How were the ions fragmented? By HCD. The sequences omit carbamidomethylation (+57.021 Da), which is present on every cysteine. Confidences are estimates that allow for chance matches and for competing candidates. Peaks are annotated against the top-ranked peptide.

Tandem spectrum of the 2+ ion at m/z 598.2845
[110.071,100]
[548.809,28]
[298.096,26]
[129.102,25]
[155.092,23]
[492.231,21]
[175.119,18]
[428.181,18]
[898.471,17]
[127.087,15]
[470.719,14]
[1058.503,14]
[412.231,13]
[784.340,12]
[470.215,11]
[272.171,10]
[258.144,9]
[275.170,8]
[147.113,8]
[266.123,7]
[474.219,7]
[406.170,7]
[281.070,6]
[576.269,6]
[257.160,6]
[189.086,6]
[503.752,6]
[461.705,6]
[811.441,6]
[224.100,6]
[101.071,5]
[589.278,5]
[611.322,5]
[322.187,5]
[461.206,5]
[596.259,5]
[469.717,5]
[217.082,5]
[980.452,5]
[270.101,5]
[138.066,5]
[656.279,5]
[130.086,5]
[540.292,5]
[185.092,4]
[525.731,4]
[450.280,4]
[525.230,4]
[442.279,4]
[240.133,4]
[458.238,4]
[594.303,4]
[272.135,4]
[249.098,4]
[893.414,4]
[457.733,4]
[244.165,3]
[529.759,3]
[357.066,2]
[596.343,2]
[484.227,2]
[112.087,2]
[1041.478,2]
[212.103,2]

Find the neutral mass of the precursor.
Neutral mass: 1194.554 Da; formula: (m/z − 1.00728) × 2.

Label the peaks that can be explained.
147.11	y(1)
275.17	y(2)
412.23	y(3)
540.29	y(4)
611.32	y(5)
811.44	y(7)
898.47	y(8)
1058.50	y(9)
529.76	y(9)²⁺
298.10	b(2)
656.28	b(6)
784.34	b(7)
461.21	b(8)²⁺
525.23	b(9)²⁺
129.10	y(1)-H2O
130.09	y(1)-NH3
257.16	y(2)-H2O
258.14	y(2)-NH3
594.30	y(5)-NH3
1041.48	y(9)-NH3
270.10	a(2)
589.28	parent-H2O²⁺
266.12	int. QH
101.07	imm. Q
110.07	imm. H
461.71	b(8)²⁺ 13C
525.73	b(9)²⁺ 13C

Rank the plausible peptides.
1. HCSSLAQHQK, probability 0.99

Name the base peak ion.
The signal at m/z 110.071 is annotated imm. H: the immonium ion of histidine.

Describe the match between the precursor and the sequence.
A theoretical m/z of 598.2855 puts the error at -1.6 ppm.

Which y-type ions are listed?
y1, y2, y3, y4, y5, y7, y8 and y9.

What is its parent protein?
Zinc finger protein 184 (ZNF184, Q99676), residues 625 to 634.